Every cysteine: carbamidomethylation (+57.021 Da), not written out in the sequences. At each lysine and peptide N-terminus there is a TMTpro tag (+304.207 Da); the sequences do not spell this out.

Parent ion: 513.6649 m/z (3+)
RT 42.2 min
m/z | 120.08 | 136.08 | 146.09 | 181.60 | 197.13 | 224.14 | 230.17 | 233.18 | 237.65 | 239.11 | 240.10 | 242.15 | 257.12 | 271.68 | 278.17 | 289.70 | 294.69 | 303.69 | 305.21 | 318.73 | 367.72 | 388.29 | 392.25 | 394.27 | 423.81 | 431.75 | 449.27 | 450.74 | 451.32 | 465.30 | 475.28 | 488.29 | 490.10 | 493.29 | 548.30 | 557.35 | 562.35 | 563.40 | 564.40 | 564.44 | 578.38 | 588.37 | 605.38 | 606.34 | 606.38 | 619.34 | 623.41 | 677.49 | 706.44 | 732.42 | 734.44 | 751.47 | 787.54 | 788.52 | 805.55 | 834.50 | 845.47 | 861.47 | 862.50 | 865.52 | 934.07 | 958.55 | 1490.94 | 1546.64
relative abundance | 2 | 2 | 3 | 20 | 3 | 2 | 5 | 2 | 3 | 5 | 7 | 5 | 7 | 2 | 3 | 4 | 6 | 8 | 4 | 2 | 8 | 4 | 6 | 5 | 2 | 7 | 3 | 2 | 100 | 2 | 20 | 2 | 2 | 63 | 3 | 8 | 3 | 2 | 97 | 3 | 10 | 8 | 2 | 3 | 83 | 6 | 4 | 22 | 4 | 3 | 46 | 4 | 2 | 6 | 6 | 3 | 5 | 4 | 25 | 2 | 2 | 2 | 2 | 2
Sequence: STLQQLLK - 99%
Modified residues: only the fixed ones
Formula: C57[13C]14H125N13[15N]4O19
Calculated mass: 1537.9689 Da
Error: +2.6 ppm
Explained intensity: 76%
Bond coverage: 7 of 7
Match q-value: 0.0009
Taxon: Mus musculus
Precursor neutral mass: 1537.973 Da
Residues the ladder does not order: none
Peak annotations: 451.32 is y(1), 564.40 is y(2), 606.38 is b(3), 493.29 is b(2), 734.44 is b(4), 862.50 is b(5), 677.49 is y(3), 475.28 is b(2)-H2O, 578.38 is a(3), 588.37 is b(3)-H2O, 257.12 is int. QQ, 392.25 is b(1), 805.55 is y(4), 788.52 is y(4)-NH3, 242.15 is int. LQ, 845.47 is b(5)-NH3, 305.21 is tag ion, 706.44 is a(4), 834.50 is a(5), 465.30 is a(2), 787.54 is y(4)-H2O, 958.55 is b(6)-NH3

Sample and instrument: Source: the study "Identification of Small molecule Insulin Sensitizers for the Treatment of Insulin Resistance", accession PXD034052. The biological material was derived from Mus musculus. Recorded for this sample: multiplex: pooled TMTpro-16plex channels of mixed experimental conditions. Proteins were digested with trypsin. The instrument in this experiment was Orbitrap Eclipse; ions were fragmented by HCD.